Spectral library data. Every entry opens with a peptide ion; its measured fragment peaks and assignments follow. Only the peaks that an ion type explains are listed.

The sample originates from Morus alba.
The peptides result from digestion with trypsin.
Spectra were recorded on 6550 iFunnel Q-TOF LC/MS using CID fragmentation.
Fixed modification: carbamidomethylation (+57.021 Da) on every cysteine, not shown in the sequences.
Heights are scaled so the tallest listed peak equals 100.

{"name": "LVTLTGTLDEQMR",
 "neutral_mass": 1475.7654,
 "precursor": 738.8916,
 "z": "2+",
 "mz": [86.094, 104.052, 185.162, 213.159, 296.199, 306.161, 314.208, 409.281, 434.224, 525.753, 528.342, 563.255, 573.293, 623.801, 632.818, 678.292, 729.879, 791.368, 892.424, 949.440, 1050.485, 1163.559, 1264.628],
 "height": [30, 20, 76, 100, 30, 34, 55, 28, 10, 21, 35, 43, 11, 16, 59, 30, 82, 28, 18, 99, 64, 15, 41],
 "assignment": ["imm(L/I)", "imm(M)", "a2+", "b2+", "b3-H2O+", "y2+", "b3+", "b4-H2O+", "y3+", "y9++", "b5+", "y4+", "y10-H2O++", "y11-H2O++", "y11++", "y5+", "precursor-H2O++", "y6+", "y7+", "y8+", "y9+", "y10+", "y11+"]}
Confidence: very high, 99%

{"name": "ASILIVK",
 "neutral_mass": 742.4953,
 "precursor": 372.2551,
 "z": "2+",
 "mz": [84.081, 86.096, 129.100, 131.080, 147.110, 159.075, 173.127, 201.124, 246.179, 254.153, 293.216, 314.203, 359.260, 363.245, 385.239, 472.349, 585.439, 597.396, 654.464, 672.466],
 "height": [3, 64, 15, 50, 11, 100, 11, 4, 12, 23, 45, 6, 14, 27, 10, 65, 63, 2, 4, 20],
 "assignment": ["imm(K-NH3)", "imm(L/I)", "y1-H2O+", "a2+", "y1+", "b2+", "internal SI-CO", "internal SI", "y2+", "b3-H2O+", "y5++", "internal SIL", "y3+", "precursor-H2O++", "b4+", "y4+", "y5+", "b6+", "y6-H2O+", "y6+"]}
Confidence: very high, 99%

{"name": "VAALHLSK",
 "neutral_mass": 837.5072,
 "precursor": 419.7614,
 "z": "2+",
 "mz": [72.081, 73.085, 86.094, 143.117, 157.134, 171.114, 185.130, 242.152, 334.710, 411.249, 484.289, 597.370, 668.407, 739.440],
 "height": [100, 11, 6, 91, 5, 80, 5, 10, 37, 20, 7, 11, 69, 52],
 "assignment": ["imm(V)", "imm(V) M+1", "imm(L/I)", "a2+", "internal AL-CO", "b2+", "internal AL", "b3+", "y6++", "precursor-NH3++", "y4+", "y5+", "y6+", "y7+"]}
Confidence: high, 85%

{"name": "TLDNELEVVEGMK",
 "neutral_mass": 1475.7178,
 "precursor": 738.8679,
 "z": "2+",
 "mz": [72.082, 86.095, 147.111, 187.143, 215.138, 330.162, 335.173, 427.184, 444.201, 464.208, 555.246, 556.217, 563.278, 565.764, 573.243, 662.345, 669.322, 686.329, 730.344, 791.389, 798.335, 886.477, 896.420, 904.485, 1033.530, 1147.560, 1262.600],
 "height": [16, 12, 20, 100, 63, 33, 23, 8, 8, 23, 9, 9, 29, 12, 19, 9, 25, 14, 7, 25, 7, 7, 8, 24, 13, 15, 39],
 "assignment": ["imm(V)", "imm(L/I)", "y1+", "a2+", "b2+", "b3+", "y3+", "b4-NH3+", "b4+", "y4+", "b5-H2O+", "b5-NH3+", "y5+", "y10-NH3++", "b5+", "y6+", "b6-NH3+", "b6+", "precursor-NH3++", "y7+", "b7-NH3+", "y8-H2O+", "b8-H2O+", "y8+", "y9+", "y10+", "y11+"]}
Confidence: very high, 99%